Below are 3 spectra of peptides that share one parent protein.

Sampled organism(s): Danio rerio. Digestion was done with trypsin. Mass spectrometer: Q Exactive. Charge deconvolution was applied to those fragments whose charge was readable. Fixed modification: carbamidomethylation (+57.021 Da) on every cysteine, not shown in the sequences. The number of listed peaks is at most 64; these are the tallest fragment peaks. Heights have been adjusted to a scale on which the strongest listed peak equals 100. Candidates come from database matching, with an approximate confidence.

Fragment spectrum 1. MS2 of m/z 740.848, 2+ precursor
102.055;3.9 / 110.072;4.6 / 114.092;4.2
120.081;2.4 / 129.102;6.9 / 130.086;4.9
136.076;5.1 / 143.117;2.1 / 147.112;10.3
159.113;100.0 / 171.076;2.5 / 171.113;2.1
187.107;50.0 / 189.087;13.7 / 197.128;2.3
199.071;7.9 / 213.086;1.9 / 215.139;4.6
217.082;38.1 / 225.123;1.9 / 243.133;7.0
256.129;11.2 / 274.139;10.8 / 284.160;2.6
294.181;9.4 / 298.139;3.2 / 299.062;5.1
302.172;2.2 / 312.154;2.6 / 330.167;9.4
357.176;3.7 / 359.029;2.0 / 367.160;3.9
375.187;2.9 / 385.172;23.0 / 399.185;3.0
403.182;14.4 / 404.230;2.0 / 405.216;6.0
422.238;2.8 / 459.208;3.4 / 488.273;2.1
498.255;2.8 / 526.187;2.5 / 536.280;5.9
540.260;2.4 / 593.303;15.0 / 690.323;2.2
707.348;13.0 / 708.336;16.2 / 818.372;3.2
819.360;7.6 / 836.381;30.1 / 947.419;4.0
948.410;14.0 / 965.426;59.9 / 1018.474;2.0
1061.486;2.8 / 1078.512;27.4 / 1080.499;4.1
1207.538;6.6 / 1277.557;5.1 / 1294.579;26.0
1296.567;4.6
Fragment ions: 102.055 immonium E; 120.081 immonium F; 129.102 y1-H2O; 130.086 y1-NH3; 147.112 y1; 159.113 a2; 187.107 b2; 189.087 int(SE-CO); 199.071 int(SE-H2O); 215.139 int(EI-CO); 217.082 int(SE); 225.123 int(EI-H2O); 243.133 int(EI); 256.129 b3-H2O; 274.139 b3; 294.181 y2; 312.154 int(SEI-H2O); 330.167 int(SEI); 375.187 a4; 385.172 b4-H2O; 403.182 b4; 404.230 y3-H2O; 405.216 y3-NH3; 422.238 y3; 459.208 int(SEIE); 498.255 b5-H2O; 536.280 y4; 593.303 y5; 690.323 y6-NH3; 707.348 y6; 818.372 y7-H2O; 819.360 y7-NH3; 836.381 y7; 947.419 y8-H2O; 948.410 y8-NH3; 965.426 y8; 1061.486 y9-NH3; 1078.512 y9; 1207.538 y10; 1277.557 y11-NH3; 1294.579 y11
Putative peptide: SVSEIEENGNQFK - high

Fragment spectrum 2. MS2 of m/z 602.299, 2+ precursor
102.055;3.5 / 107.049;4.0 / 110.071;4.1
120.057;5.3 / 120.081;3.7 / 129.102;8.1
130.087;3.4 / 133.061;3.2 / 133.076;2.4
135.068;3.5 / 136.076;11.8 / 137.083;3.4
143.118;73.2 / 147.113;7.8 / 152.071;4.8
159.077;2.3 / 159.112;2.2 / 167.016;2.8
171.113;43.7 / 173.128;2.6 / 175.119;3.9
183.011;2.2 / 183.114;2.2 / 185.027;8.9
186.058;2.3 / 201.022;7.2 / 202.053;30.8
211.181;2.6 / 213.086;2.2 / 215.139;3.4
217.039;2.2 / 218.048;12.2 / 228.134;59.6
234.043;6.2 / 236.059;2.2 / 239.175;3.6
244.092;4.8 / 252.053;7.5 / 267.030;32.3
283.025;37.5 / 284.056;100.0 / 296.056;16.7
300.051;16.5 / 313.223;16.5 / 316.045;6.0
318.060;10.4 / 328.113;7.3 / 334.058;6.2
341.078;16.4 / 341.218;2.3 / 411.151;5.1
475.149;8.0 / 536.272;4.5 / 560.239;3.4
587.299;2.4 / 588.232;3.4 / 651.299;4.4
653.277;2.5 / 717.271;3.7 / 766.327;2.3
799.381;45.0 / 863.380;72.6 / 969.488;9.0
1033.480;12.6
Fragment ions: 102.055 immonium E; 129.102 y1-H2O; 130.087 y1-NH3; 143.118 a2; 147.113 y1; 171.113 b2; 228.134 b3; 313.223 a4; 328.113 int(PDD); 341.218 b4; 475.149 int(PDDM(ox)); 536.272 y4; 587.299 y5-CH4SO; 588.232 int(PDDM(ox)I); 651.299 y5; 717.271 int(PDDM(ox)IE); 766.327 y6; 799.381 y7-CH4SO; 863.380 y7; 969.488 y9-CH4SO; 1033.480 y9
Putative peptide: AVGLPDDM(ox)IEK - high

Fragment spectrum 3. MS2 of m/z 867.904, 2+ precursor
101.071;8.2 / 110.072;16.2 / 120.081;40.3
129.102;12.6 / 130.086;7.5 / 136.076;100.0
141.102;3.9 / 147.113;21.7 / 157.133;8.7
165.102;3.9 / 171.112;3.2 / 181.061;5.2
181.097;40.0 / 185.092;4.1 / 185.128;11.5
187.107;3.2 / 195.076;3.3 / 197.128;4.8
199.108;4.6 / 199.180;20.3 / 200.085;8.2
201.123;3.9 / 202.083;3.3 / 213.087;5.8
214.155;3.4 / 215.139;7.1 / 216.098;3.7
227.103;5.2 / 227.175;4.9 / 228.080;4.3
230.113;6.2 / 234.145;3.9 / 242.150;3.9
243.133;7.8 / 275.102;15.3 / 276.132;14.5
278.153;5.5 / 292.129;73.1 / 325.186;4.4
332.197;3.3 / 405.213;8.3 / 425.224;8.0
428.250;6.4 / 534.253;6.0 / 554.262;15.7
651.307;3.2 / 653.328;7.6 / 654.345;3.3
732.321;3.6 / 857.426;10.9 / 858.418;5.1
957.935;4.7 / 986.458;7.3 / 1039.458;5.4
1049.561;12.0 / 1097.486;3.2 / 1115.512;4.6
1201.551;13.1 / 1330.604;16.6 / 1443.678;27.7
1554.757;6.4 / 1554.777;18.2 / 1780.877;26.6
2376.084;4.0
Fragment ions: 101.071 immonium Q; 120.081 immonium F; 129.102 y1-H2O; 130.086 y1-NH3; 136.076 immonium Y; 147.113 y1; 214.155 int(QL-CO); 215.139 int(LE-CO); 216.098 int(SQ); 242.150 int(QL); 243.133 int(LE); 275.102 b2-NH3; 278.153 y2; 292.129 b2; 405.213 b3; 425.224 y3; 534.253 b4; 554.262 y4; 653.328 y5; 732.321 b6-NH3; 857.426 y7; 986.458 y8; 1097.486 y9-NH3; 1201.551 y10; 1330.604 y11; 1443.678 y12
Putative peptide: YQLESQEGFVEFMK - high

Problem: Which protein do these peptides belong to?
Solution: Fatty acid binding protein 1-B.1 (fabp1b.1, Q4VBT1).

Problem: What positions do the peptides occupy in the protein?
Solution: YQLESQEGFVEFMK (7-20), AVGLPDDMIEK (21-31), SVSEIEENGNQFK (37-49).

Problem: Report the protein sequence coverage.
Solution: They account for 38 of the protein's 128 residues (30%).